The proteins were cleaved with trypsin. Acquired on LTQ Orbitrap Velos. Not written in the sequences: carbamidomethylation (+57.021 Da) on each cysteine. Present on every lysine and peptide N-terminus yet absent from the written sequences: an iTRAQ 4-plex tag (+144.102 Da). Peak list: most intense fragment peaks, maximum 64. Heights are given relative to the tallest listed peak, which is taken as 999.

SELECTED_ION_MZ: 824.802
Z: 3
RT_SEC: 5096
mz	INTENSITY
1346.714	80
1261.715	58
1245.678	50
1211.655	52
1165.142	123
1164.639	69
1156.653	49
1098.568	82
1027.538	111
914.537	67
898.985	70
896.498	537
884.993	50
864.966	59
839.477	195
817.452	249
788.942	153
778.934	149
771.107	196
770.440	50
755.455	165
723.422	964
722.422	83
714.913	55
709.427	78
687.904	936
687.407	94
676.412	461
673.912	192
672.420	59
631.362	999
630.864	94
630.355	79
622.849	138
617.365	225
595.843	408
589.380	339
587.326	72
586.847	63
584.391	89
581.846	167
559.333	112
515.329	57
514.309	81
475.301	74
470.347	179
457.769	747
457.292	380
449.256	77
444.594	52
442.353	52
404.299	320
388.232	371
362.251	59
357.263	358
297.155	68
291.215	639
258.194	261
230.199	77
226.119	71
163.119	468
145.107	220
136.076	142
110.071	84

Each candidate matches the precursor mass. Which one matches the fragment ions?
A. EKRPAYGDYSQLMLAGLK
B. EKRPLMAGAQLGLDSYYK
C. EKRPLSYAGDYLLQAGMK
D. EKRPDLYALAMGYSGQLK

Selected: D, EKRPDLYALAMGYSGQLK.

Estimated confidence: 0.90
Peaks accounted for: [(291.215, "y1"), (404.299, "y2"), (589.380, "y4"), (676.412, "y5"), (839.477, "y6"), (896.498, "y7"), (1027.538, "y8"), (1098.568, "y9"), (1211.655, "y10"), (914.537, "b5"), (457.769, "b5 2+"), (514.309, "b6 2+"), (595.843, "b7 2+"), (1261.715, "b8"), (631.362, "b8 2+"), (687.904, "b9 2+"), (723.422, "b10 2+"), (788.942, "b11 2+"), (817.452, "b12 2+"), (898.985, "b13 2+"), (515.329, "y3-NH3"), (449.256, "b5-NH3 2+"), (587.326, "b7-NH3 2+"), (622.849, "b8-NH3 2+"), (714.913, "b10-NH3 2+"), (136.076, "immonium Y"), (145.107, "tag ion")]